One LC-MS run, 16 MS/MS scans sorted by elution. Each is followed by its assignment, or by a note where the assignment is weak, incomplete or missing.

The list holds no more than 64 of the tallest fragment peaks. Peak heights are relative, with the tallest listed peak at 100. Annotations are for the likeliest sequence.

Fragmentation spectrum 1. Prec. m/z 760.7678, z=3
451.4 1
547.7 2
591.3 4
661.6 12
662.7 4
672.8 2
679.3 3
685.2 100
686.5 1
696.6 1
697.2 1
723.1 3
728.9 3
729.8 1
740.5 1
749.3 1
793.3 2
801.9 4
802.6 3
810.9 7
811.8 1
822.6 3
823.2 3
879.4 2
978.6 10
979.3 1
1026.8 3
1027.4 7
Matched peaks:
| m/z | ion |
|---|---|
| 661.6 | y3 +PLK[TMTpro] |
| 591.3 | y5(2+) +SK[TMTpro] |
| 822.6 | y9(2+) |
| 978.6 | y12(2+) +PTL |
| 1026.8 | y13(2+) +P |
| 685.2 | y13(3+) |
| 723.1 | y14(3+) +N |
| 810.9 | b12(2+) |
| 662.7 | y3 M+1 |
Hits:
  NNPPTLEGNYSK[TMTpro]PLK[TMTpro] | 0.99
Elemental formula: C90[13C]14H168N22[15N]4O30 | Mass error: +2.0 ppm | From protein: Serine/threonine-protein kinase 24 (STK24, Q9Y6E0) | Protein positions: 246-260 | Neutral mass: 2279.282 Da | Residues the ladder does not order: P4-L6, E7-Y10, S11-K12, P13-K15

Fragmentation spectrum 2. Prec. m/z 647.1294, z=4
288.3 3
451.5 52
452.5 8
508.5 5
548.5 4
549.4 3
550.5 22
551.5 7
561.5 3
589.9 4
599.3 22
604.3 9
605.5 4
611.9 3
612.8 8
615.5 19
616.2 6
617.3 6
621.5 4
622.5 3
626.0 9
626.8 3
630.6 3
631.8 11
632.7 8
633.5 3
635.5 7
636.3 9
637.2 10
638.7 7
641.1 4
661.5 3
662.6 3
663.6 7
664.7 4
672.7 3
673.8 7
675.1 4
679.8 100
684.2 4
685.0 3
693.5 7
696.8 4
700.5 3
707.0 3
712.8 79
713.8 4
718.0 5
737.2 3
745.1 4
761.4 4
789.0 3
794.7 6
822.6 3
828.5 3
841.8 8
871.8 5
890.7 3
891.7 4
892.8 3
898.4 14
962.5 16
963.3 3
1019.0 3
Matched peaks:
| m/z | ion |
|---|---|
| 451.5 | y1 +K[TMTpro] |
| 550.5 | y2 +V |
| 663.6 | y3 +L |
| 548.5 | b2 +DK[TMTpro] |
| 661.5 | b3 +L |
| 898.4 | b13(2+) |
| 962.5 | b14(2+) +Q |
| 679.8 | b15(3+) +L |
| 712.8 | b16(3+) +V |
| 604.3 | y13-18(3+) |
| 633.5 | a3 |
| 599.3 | b13(3+) or b8-18(2+) |
| 452.5 | y1 M+1 |
| 664.7 | y3 M+1 |
Hits:
  DK[TMTpro]LPQSQLSHQDLQLVK[TMTpro] | 0.98
Elemental formula: C102[13C]14H195N27[15N]4O34 | Mass error: +2.0 ppm | From protein: Ribosomal protein S6 kinase alpha-1 (RPS6KA1, Q15418) | Protein positions: 679-695 | Neutral mass: 2584.488 Da | Residues the ladder does not order: D1-K2, P4-L13

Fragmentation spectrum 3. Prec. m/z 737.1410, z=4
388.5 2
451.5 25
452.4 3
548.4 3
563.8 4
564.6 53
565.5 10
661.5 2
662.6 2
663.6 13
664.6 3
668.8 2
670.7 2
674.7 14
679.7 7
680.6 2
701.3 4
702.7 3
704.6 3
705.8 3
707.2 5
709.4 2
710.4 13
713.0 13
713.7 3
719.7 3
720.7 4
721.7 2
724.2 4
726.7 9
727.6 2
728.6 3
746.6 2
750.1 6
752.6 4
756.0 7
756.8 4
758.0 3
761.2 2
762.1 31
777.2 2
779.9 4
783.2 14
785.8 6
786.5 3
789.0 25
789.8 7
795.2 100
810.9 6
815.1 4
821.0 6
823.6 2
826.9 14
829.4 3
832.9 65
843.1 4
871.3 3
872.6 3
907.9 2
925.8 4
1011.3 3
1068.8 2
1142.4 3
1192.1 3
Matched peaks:
| m/z | ion |
|---|---|
| 451.5 | y1 +K[TMTpro] |
| 564.6 | y2 +L |
| 663.6 | y3 +V |
| 925.8 | y5 +DF |
| 872.6 | y10(2+) |
| 701.3 | b6 |
| 829.4 | b7 +Q |
| 795.2 | b15(2+) |
| 674.7 | b16(3+) +K[TMTpro] |
| 1068.8 | b17(2+) +D |
| 713.0 | b17(3+) |
| 762.1 | b18(3+) +F |
| 832.9 | b20(3+) +VL |
| 789.0 | b19-18(3+) |
| 826.9 | b20-18(3+) or b20-17(3+) |
| 452.4 | y1 M+1 |
| 565.5 | y2 M+1 |
| 664.6 | y3 M+1 |
Hits:
  SHMMDVQGSTQDSAIK[TMTpro]DFVLK[TMTpro] | 0.99
Elemental formula: C115[13C]14H211N29[15N]4O40S2 | Mass error: +2.2 ppm | From protein: Protein disulfide-isomerase A4 (PDIA4, P13667) | Protein positions: 371-391 | Neutral mass: 2944.535 Da | Residues the ladder does not order: S1-V6, G8-Q11, D12-I15

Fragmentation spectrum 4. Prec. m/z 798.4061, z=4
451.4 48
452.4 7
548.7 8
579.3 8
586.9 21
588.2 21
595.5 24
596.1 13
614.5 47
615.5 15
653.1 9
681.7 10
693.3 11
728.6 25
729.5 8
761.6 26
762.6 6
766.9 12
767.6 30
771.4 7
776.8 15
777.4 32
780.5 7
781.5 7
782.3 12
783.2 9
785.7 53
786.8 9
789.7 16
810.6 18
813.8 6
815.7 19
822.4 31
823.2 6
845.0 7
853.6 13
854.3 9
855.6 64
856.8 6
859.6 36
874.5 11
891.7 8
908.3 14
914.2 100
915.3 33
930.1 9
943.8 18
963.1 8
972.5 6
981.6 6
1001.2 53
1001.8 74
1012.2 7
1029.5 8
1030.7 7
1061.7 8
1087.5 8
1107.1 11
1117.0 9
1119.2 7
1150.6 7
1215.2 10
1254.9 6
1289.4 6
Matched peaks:
| m/z | ion |
|---|---|
| 451.4 | y1 +K[TMTpro] |
| 614.5 | y2 +Y |
| 728.6 | y3 +N |
| 891.7 | y4 +Y |
| 595.5 | y7(2+) +PNS |
| 653.1 | y8(2+) +D |
| 681.7 | y9(2+) +G |
| 853.6 | y12(2+) +SAW |
| 822.4 | b10(2+) |
| 943.8 | b12(2+) +WG |
| 1001.2 | b13(2+) +D |
| 874.5 | y4-17 |
| 452.4 | y1 M+1 |
| 615.5 | y2 M+1 |
| 729.5 | y3 M+1 |
Hits:
  [TMTpro]-K[TMTpro]MDIDDGTSAWGDPNSYNYK[TMTpro] with an M+1 precursor | 0.85
  [TMTpro]-K[TMTpro]MDIDDGTSAWGDPN[Deamidated]SYNYK[TMTpro] | 0.10
Either deamidation, or the instrument picked a heavier isotope.
Elemental formula: C122[13C]21H216N28[15N]6O45S | From protein: Trinucleotide repeat-containing gene 6B protein (TNRC6B, Q9UPQ9) | Protein positions: 886-905 | Neutral mass: 3189.595 Da (M+1 peak) | Residues the ladder does not order: K1-T8, S9-A10, P14-S16

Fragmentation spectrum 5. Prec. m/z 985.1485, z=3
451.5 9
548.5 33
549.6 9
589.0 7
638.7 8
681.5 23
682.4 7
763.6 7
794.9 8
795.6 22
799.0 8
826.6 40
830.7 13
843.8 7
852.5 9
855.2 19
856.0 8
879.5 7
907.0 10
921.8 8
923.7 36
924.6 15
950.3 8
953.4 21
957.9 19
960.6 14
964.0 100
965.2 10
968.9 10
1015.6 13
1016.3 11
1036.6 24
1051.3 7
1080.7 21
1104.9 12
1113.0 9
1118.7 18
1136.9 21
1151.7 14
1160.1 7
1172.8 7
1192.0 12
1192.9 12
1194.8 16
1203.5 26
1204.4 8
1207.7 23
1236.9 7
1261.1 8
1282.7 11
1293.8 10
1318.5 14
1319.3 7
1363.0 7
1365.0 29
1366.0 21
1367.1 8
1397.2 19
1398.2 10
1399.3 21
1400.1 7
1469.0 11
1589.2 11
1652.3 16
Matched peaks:
| m/z | ion |
|---|---|
| 451.5 | y1 +K[TMTpro] |
| 548.5 | y2 +P |
| 843.8 | y5 +GTH |
| 589.0 | y7(2+) +WM[Oxidation] |
| 794.9 | y11(2+) |
| 830.7 | y12(2+) +A |
| 1015.6 | y15(2+) +PSW |
| 1051.3 | y16(2+) +A |
| 1136.9 | y19(2+) +GGG |
| 681.5 | b4 |
| 852.5 | b7 +GGG |
| 1293.8 | b11 |
| 1365.0 | b12 +A |
| 826.6 | y5-17 |
| 638.7 | b11-18(2+) |
| 923.7 | b8 or y13(2+) |
| 549.6 | y2 M+1 |
| 682.4 | b4 M+1 |
| 1366.0 | b12 M+1 |
Hits:
  [TMTpro]-GFGDGGGAPSWAPEDAWM[Oxidation]GTHPK[TMTpro] with an M+1 precursor | 0.90
Elemental formula: C120[13C]14H192N30[15N]4O39S | From protein: tRNA-splicing endonuclease subunit Sen15 (TSEN15, Q8WW01) | Protein positions: 23-45 | Neutral mass: 2952.424 Da (M+1 peak) | Residues the ladder does not order: G1-D4, P9-W11, P13-A16, W17-M18, G19-H21

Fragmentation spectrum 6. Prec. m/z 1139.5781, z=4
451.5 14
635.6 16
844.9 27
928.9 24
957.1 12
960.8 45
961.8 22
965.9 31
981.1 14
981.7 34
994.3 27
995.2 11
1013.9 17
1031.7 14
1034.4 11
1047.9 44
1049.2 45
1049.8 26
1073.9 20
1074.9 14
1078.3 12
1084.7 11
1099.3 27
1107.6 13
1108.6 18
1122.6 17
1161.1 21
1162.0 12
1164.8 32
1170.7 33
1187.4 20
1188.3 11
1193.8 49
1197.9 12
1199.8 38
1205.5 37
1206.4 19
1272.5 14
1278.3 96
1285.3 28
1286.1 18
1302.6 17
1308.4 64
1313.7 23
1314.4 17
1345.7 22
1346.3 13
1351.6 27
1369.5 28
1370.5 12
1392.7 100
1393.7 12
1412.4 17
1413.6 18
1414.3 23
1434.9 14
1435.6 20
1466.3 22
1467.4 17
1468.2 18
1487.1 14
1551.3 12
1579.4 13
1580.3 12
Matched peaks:
| m/z | ion |
|---|---|
| 451.5 | y1 +K[TMTpro] |
| 635.6 | y3 +LA |
| 960.8 | y6 +PLD |
| 1047.9 | y7 +S |
| 1435.6 | b11 |
| 965.9 | b15(2+) |
| 1205.5 | b20(2+) |
| 1108.6 | b8-18 |
| 961.8 | y6 M+1 |
Hits:
  [TMTpro]-C[Carbamidomethyl]SDAAGYPHATHDLEGPPLDAYSIQGQHTISPLDLAK[TMTpro] with an M+1 precursor | 0.30
  [TMTpro]-C[Carbamidomethyl]SDAAGYPHATHDLEGPPLDAYSIQGQ[Deamidated]HTISPLDLAK[TMTpro] | 0.20
  [TMTpro]-C[Carbamidomethyl]SDAAGYPHATHDLEGPPLDAYSIQ[Deamidated]GQHTISPLDLAK[TMTpro] | 0.20
Neutral mass: 4554.283 Da (M+1 peak)

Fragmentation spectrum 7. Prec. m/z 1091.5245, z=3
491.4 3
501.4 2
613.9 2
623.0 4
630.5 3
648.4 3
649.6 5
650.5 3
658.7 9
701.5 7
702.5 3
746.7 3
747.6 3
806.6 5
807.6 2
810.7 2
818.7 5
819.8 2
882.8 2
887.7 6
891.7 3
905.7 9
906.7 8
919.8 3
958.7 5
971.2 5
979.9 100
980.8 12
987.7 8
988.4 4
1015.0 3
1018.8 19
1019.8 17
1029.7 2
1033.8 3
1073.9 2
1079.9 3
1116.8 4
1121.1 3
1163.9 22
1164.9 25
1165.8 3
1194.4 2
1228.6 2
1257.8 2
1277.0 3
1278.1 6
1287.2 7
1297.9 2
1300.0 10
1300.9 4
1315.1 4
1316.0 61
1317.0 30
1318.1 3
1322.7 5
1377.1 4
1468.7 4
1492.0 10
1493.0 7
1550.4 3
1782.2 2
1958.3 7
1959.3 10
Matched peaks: no ion series assigned
Hits: none found
Neutral mass: 3271.552 Da

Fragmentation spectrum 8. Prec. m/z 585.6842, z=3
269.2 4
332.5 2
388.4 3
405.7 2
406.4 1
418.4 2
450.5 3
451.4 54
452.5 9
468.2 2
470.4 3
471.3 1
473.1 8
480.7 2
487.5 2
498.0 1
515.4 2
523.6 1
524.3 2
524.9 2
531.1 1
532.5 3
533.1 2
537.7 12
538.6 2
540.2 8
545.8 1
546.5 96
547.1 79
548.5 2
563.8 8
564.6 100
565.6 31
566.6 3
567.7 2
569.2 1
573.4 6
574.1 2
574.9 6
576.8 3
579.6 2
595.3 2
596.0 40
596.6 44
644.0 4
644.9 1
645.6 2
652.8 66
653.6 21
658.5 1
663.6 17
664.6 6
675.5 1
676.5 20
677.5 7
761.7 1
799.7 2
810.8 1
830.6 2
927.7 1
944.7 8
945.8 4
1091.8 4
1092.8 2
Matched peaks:
| m/z | ion |
|---|---|
| 451.4 | y1 +K[TMTpro] |
| 564.6 | y2 +L |
| 663.6 | y3 +V |
| 540.2 | y7(2+) |
| 676.5 | b3 +[TMTpro]-LEE |
| 830.6 | b5 +PG |
| 944.7 | b6 +N |
| 473.1 | b6(2+) |
| 1091.8 | b7 +F |
| 546.5 | b7(2+) |
| 596.0 | b8(2+) +V |
| 652.8 | b9(2+) +L |
| 645.6 | y3-18 |
| 537.7 | b7-18(2+) |
| 579.6 | precursor-18(3+) |
| 452.5 | y1 M+1 |
| 565.6 | y2 M+1 |
| 664.6 | y3 M+1 |
| 677.5 | b3 M+1 |
| 945.8 | b6 M+1 |
| 1092.8 | b7 M+1 |
Hits:
  [TMTpro]-LEEPGNFVLK[TMTpro] with an M+1 precursor | 0.99
Elemental formula: C69[13C]14H134N14[15N]4O22 | From protein: Nesprin-2 (SYNE2, Q8WXH0) | Protein positions: 1278-1287 | Neutral mass: 1754.031 Da (M+1 peak) | Residues the ladder does not order: L1-E3, P4-G5

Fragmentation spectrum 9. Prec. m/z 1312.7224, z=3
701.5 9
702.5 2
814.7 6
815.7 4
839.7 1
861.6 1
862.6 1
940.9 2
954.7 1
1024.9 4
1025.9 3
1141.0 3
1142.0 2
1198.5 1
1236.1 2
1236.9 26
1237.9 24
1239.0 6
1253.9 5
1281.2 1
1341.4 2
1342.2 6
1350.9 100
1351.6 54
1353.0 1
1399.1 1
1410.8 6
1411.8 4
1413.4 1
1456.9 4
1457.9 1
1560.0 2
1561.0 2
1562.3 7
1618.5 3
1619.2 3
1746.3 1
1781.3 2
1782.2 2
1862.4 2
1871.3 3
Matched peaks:
| m/z | ion |
|---|---|
| 1253.9 | y13(2+) |
| 1350.9 | y15(2+) +PP |
| 1456.9 | y17(2+) +PD |
| 1562.3 | y19(2+) +PI |
| 1618.5 | y20(2+) +I |
| 1781.3 | y23(2+) +PLD |
| 701.5 | b4 |
| 814.7 | b5 +I |
| 1024.9 | b7 +PI |
| 1236.9 | b9 +PD |
| 702.5 | b4 M+1 |
| 815.7 | b5 M+1 |
| 1025.9 | b7 M+1 |
| 1237.9 | b9 M+1 |
Hits:
  [TMTpro]-APLDIPIPDPPPK[TMTpro]DDEMETDK[TMTpro]Q[Deamidated]EK[TMTpro] | 0.75
Neutral mass: 3935.145 Da

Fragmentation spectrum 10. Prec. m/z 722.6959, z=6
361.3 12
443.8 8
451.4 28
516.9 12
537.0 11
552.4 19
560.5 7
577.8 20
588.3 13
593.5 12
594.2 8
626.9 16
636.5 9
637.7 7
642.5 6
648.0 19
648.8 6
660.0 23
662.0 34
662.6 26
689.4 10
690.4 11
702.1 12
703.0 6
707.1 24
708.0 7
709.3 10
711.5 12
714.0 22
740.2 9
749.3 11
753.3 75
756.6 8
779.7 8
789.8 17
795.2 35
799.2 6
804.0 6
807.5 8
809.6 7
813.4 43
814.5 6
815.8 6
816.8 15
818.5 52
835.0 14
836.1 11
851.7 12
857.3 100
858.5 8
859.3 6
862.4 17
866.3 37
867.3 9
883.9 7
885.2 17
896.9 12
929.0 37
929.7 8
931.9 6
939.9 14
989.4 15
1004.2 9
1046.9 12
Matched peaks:
| m/z | ion |
|---|---|
| 361.3 | y2 +WR |
| 690.4 | y5 +EAE |
| 799.2 | y16(3+) |
| 818.5 | y17(3+) +G |
| 636.5 | b3 +[TMTpro]-SDE |
| 749.3 | b4 +I |
| 443.8 | b5(2+) +H |
| 537.0 | b6(2+) +W |
| 593.5 | b7(2+) +L |
| 662.0 | b8(2+) +H |
Hits:
  [TMTpro]-SDEIHWLHPQMTVGEVQDK[TMTpro]YEC[Carbamidomethyl]LHVEAEWR with an M+1 precursor | 0.98
Elemental formula: C180[13C]14H291N47[15N]4O57S2 | From protein: Protein-tyrosine kinase 2-beta (PTK2B, Q14289) | Protein positions: 99-128 | Neutral mass: 4330.132 Da (M+1 peak) | Residues the ladder does not order: S1-E3, P9-V13, E15-V25, E26-E28, W29-R30

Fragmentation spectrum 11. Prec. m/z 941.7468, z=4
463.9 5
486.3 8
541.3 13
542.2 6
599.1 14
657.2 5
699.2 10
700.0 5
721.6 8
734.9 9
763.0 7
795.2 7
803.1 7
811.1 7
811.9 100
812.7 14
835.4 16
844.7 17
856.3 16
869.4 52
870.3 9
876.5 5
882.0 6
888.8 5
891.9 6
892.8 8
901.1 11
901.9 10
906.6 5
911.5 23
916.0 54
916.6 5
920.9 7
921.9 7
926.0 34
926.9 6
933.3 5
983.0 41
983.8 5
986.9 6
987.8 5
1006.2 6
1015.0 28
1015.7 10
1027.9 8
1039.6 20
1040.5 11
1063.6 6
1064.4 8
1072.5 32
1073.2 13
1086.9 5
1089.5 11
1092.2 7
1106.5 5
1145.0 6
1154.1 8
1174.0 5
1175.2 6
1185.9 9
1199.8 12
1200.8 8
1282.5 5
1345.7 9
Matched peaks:
| m/z | ion |
|---|---|
| 599.1 | y5(2+) |
| 699.2 | y7(2+) +TV |
| 811.9 | y10(2+) +PGA |
| 869.4 | y11(2+) +D |
| 926.0 | y12(2+) +L |
| 983.0 | y13(2+) +N |
| 1039.6 | y14(2+) +L |
| 844.7 | b13(2+) |
| 901.1 | b14(2+) +L |
| 1015.0 | b16(2+) +NL |
| 835.4 | b13-18(2+) |
Hits:
  TDREYQEYNPYEVLNLDPGATVAEIK[TMTpro]K[TMTpro] | 0.90
Elemental formula: C156[13C]14H265N37[15N]4O54 | Mass error: -0.5 ppm | From protein: Translocation protein SEC63 homolog (SEC63, Q9UGP8) | Protein positions: 96-122 | Neutral mass: 3762.958 Da | Residues the ladder does not order: T1-V13, P18-A20, T21-V22, A23-K27

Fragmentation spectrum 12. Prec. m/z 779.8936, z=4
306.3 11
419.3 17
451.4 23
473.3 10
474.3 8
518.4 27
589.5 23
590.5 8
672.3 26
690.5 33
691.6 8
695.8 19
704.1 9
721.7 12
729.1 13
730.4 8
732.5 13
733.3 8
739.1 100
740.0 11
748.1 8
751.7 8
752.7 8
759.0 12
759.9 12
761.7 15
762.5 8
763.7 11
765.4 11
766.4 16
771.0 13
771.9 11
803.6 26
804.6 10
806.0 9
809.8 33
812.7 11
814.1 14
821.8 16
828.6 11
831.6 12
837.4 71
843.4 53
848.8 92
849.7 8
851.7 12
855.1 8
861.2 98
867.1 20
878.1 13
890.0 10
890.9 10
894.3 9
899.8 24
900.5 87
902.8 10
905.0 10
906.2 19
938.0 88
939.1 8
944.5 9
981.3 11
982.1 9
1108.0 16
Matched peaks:
| m/z | ion |
|---|---|
| 306.3 | y2 +MR |
| 419.3 | y3 +L |
| 518.4 | y4 +V |
| 589.5 | y5 +A |
| 690.5 | y6 +T |
| 803.6 | y7 +L |
| 902.8 | y8 +V |
| 721.7 | b10(2+) |
| 771.0 | b11(2+) +V |
| 878.1 | b13(2+) +TL |
| 739.1 | b18(3+) |
| 809.8 | b20(3+) +VL |
| 843.4 | b21(3+) +T |
| 590.5 | y5 M+1 |
| 691.6 | y6 M+1 |
| 804.6 | y7 M+1 |
Hits:
  [TMTpro]-QHQGHFGDDDVTLGSDAEVLTAVLMR with an M+1 precursor | 0.98
Elemental formula: C127[13C]7H212N36[15N]2O45S | From protein: Protein Niban 3 (NIBAN3, Q86XR2) | Protein positions: 251-276 | Neutral mass: 3115.545 Da (M+1 peak) | Residues the ladder does not order: Q1-D10, T12-L13, G14-E18, M25-R26

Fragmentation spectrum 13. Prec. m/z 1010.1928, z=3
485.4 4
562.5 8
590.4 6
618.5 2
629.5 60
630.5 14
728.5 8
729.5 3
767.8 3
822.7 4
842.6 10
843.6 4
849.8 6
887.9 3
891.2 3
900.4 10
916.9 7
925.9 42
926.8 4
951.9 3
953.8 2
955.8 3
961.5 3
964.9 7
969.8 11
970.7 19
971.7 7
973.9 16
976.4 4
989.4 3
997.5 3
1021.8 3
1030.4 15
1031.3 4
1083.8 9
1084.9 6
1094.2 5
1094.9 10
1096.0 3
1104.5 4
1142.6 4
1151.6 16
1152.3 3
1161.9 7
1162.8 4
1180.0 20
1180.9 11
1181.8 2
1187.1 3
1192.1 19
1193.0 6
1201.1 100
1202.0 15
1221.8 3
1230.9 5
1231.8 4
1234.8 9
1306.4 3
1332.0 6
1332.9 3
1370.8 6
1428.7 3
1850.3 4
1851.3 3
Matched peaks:
| m/z | ion |
|---|---|
| 629.5 | y5 |
| 728.5 | y6 +V |
| 842.6 | y7 +N |
| 970.7 | y8 +Q |
| 1083.8 | y9 +I |
| 1230.9 | y10 +F |
| 1332.0 | y11 +T |
| 1850.3 | y15 |
| 925.9 | y15(2+) |
| 1104.5 | y18(2+) +FPI |
| 562.5 | b2 +EK[TMTpro] |
| 822.7 | b4 +PY |
| 969.8 | b5 +F |
| 485.4 | b5(2+) |
| 1180.0 | b7 +PI |
| 849.8 | b11(2+) |
| 900.4 | b12(2+) +T |
| 973.9 | b13(2+) +F |
| 1030.4 | b14(2+) +I |
| 1094.2 | b15(2+) +Q |
| 1151.6 | b16(2+) +N |
| 953.8 | y8-17 |
| 1161.9 | b7-18 |
| 891.2 | b12-18(2+) |
| 630.5 | y5 M+1 |
| 729.5 | y6 M+1 |
| 843.6 | y7 M+1 |
| 971.7 | y8 M+1 |
| 1084.9 | y9 M+1 |
| 1180.9 | b7 M+1 |
| 1231.8 | y10 M+1 |
| 1332.9 | y11 M+1 |
| 1851.3 | y15 M+1 |
Hits:
  EK[TMTpro]PYFPIPEEYTFIQNVPLEDR | 0.99
Elemental formula: C136[13C]7H211N29[15N]2O41 | Mass error: +0.4 ppm | From protein: Heterogeneous nuclear ribonucleoprotein U (HNRNPU, Q00839) | Protein positions: 463-484 | Neutral mass: 3027.557 Da | Residues the ladder does not order: E1-K2, P3-Y4, P6-I7, P8-Y11, P18-R22

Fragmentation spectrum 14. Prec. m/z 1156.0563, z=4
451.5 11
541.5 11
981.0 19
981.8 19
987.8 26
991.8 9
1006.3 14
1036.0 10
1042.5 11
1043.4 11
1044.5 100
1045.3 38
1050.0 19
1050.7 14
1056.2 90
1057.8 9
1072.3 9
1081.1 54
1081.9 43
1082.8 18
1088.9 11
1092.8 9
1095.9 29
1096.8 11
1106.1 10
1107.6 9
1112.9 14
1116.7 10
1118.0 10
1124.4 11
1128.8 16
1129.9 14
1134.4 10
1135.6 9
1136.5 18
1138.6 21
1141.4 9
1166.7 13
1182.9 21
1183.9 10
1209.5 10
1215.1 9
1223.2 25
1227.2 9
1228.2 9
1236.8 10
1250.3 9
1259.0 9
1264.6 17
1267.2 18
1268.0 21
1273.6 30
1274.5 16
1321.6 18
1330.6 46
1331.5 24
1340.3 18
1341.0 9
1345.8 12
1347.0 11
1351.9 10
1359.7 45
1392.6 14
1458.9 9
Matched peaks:
| m/z | ion |
|---|---|
| 451.5 | y1 +K[TMTpro] |
| 541.5 | y6(2+) |
| 1345.8 | y8 +YT |
| 981.0 | y14(2+) |
| 1044.5 | b15(2+) |
| 1166.7 | b17(2+) +PF |
| 1223.2 | b18(2+) +L |
| 1273.6 | b19(2+) +T |
| 1330.6 | b20(2+) +N |
| 1267.2 | y19(2+) or y29(3+) |
Hits:
  [TMTpro]-SQ[Deamidated]TAEYM[Oxidation]QSHVEDFLPFLTNPNTGDMYTPEEFQK[TMTpro] with an M+1 precursor | 0.35
  [TMTpro]-SQTAEYM[Oxidation]Q[Deamidated]SHVEDFLPFLTNPNTGDMYTPEEFQK[TMTpro] with an M+1 precursor | 0.30
  [TMTpro]-SQTAEYM[Oxidation]QSHVEDFLPFLTNPNTGDMYTPEEFQK[TMTpro] with an M+2 precursor | 0.15
Either deamidation, or the instrument picked a heavier isotope.
Neutral mass: 4620.196 Da (M+1 peak)

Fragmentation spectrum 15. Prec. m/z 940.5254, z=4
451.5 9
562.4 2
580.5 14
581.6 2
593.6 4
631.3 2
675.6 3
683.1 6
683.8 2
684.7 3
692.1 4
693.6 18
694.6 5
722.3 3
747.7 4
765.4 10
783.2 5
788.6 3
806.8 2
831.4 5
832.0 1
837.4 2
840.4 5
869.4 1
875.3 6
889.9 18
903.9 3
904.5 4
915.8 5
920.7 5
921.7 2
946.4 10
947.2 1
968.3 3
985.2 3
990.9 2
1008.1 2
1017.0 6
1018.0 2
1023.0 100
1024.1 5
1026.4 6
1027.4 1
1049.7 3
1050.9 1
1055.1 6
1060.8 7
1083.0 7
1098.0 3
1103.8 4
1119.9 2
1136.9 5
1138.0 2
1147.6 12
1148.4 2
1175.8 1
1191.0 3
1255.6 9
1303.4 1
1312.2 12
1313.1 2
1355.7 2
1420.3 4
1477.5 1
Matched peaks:
| m/z | ion |
|---|---|
| 451.5 | y1 +K[TMTpro] |
| 580.5 | y2 +E |
| 693.6 | y3 +L |
| 806.8 | y4 +I |
| 920.7 | y5 +N |
| 1049.7 | y6 +E |
| 1136.9 | y7 +S |
| 683.1 | b7(2+) |
| 747.7 | b8(2+) +E |
| 783.2 | b9(2+) +A |
| 946.4 | b12(2+) +N[Deamidated]VL |
| 1147.6 | b15(2+) +C[Carbamidomethyl]LE |
| 1255.6 | b17(2+) +SE |
| 1312.2 | b18(2+) +I |
| 1420.3 | b20(2+) +SE |
| 1023.0 | b22(3+) +NI |
| 675.6 | y3-18 |
| 788.6 | y4-18 |
| 581.6 | y2 M+1 |
| 694.6 | y3 M+1 |
| 921.7 | y5 M+1 |
| 1138.0 | y7 M+1 |
Hits:
  [TMTpro]-K[TMTpro]LENTGIEAN[Deamidated]VLC[Carbamidomethyl]LESEISENILEK[TMTpro] | 0.55
  [TMTpro]-K[TMTpro]LEN[Deamidated]TGIEANVLC[Carbamidomethyl]LESEISENILEK[TMTpro] | 0.35
From protein: Protein SCAF11 (SCAF11, Q99590) | Protein positions: 494-518 | Neutral mass: 3758.072 Da

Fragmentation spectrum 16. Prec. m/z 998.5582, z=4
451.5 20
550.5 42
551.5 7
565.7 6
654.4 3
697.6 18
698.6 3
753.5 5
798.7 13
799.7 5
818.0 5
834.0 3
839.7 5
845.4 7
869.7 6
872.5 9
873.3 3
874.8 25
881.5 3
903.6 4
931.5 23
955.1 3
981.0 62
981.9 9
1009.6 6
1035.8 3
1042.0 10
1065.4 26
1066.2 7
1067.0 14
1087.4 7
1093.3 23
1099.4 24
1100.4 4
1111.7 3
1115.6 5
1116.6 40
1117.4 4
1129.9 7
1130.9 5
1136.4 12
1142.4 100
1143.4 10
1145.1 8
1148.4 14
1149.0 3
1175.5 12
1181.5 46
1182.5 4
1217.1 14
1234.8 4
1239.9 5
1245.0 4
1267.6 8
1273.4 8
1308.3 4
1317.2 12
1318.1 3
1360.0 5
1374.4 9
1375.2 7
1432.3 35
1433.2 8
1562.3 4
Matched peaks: no ion series assigned
Hits: no confident match
Neutral mass: 3990.204 Da

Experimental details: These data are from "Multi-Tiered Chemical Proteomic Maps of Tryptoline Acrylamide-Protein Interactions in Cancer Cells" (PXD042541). The sample originates from Homo sapiens. The study maps protein targets of stereochemically defined, alkyne-tagged tryptoline acrylamide electrophiles (stereoprobes) in human cancer cells. It combines protein-directed and cysteine-directed activity-based protein profiling of compound-treated cells. Each run appears to combine several compound treatments in one multiplexed sample. Sample conditions: strain: Ramos; material: cells. The peptides come from proteins digested with trypsin. How were the ions fragmented? By CID. Fragments were measured at unit resolution, so match them within 0.5 m/z.